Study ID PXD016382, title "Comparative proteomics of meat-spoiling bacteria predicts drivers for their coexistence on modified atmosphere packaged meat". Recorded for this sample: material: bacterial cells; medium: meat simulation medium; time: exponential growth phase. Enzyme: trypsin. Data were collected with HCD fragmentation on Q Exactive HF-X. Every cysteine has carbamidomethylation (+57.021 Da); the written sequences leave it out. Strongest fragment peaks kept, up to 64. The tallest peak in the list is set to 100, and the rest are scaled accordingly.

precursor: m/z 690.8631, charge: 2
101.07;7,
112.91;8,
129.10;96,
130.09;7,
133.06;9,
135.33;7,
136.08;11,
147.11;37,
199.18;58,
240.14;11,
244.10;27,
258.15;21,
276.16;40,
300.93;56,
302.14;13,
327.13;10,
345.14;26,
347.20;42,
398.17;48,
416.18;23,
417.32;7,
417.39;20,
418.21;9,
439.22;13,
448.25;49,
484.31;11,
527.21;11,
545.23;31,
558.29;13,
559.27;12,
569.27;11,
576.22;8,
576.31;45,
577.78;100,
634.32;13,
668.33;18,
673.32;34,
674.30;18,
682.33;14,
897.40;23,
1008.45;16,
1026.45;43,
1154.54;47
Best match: LIKENDTQYEK (secure)
Mods: none
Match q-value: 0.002
Species: Carnobacterium maltaromaticum
Observed mass: 1379.712 Da
Stretches of unproven order: N5-D6, T7-Q8
Interpreted peaks:
101.07;7 = Q immonium,
112.91;8 = ?,
129.10;96 = y1-18,
130.09;7 = y1-17,
133.06;9 = ?,
135.33;7 = ?,
136.08;11 = Y immonium,
147.11;37 = y1,
199.18;58 = a2,
240.14;11 = ?,
244.10;27 = internal EN,
258.15;21 = y2-18,
276.16;40 = y2,
300.93;56 = ?,
302.14;13 = ?,
327.13;10 = internal DTQ-18,
345.14;26 = internal DTQ,
347.20;42 = ?,
398.17;48 = ?,
416.18;23 = ?,
417.32;7 = ?,
417.39;20 = ?,
418.21;9 = ?,
439.22;13 = y3,
448.25;49 = ?,
484.31;11 = b4,
527.21;11 = ?,
545.23;31 = ?,
558.29;13 = ?,
559.27;12 = ?,
569.27;11 = y9-17^2,
576.22;8 = ?,
576.31;45 = ?,
577.78;100 = y9^2,
634.32;13 = y10^2,
668.33;18 = y5,
673.32;34 = ?,
674.30;18 = ?,
682.33;14 = p-17^2,
897.40;23 = y7,
1008.45;16 = y8-18,
1026.45;43 = y8,
1154.54;47 = y9